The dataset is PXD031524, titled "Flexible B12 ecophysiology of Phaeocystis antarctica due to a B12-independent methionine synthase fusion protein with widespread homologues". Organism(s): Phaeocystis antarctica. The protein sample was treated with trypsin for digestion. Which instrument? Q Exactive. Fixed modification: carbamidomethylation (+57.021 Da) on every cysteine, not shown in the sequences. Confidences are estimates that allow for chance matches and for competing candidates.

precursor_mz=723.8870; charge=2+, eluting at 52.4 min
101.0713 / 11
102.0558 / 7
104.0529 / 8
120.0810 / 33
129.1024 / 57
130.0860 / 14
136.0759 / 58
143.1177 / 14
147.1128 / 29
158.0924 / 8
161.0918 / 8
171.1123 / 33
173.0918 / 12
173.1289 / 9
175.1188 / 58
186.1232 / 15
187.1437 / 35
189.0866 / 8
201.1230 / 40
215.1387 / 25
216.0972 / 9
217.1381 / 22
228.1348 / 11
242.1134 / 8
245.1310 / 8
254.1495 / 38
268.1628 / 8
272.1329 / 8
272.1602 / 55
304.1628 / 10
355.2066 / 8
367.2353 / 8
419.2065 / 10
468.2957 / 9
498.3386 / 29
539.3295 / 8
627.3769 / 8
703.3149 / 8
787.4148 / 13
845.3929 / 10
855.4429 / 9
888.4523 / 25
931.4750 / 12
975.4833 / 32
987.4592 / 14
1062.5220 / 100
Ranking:
#1 VATLSSTCEPILR	99%
Calculated monoisotopic mass: 1445.7548 Da
Mass error: +3.2 ppm
Intensity explained: 59%
Bonds covered: 9 of 12
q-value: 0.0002
From protein: Heat shock protein 70 (PANT1444_LOCUS20574, A0A7S0NFU7)
Position in protein: 792-804
Organism: Phaeocystis antarctica
Annotated peaks:
immonium E 102.0558
a2 143.1177
y1-NH3 158.0924
int(ST-CO) 161.0918
b2 171.1123
int(AT) 173.0918
int(LS-CO) 173.1289
y1 175.1188
int(TL-CO) 187.1437
int(ST) 189.0866
int(LS) 201.1230
int(TL) 215.1387
b3-H2O 254.1495
b3 272.1602
b4-H2O 367.2353
y4 498.3386
y5 627.3769
y6 787.4148
y7 888.4523
y8 975.4833
y9 1062.5220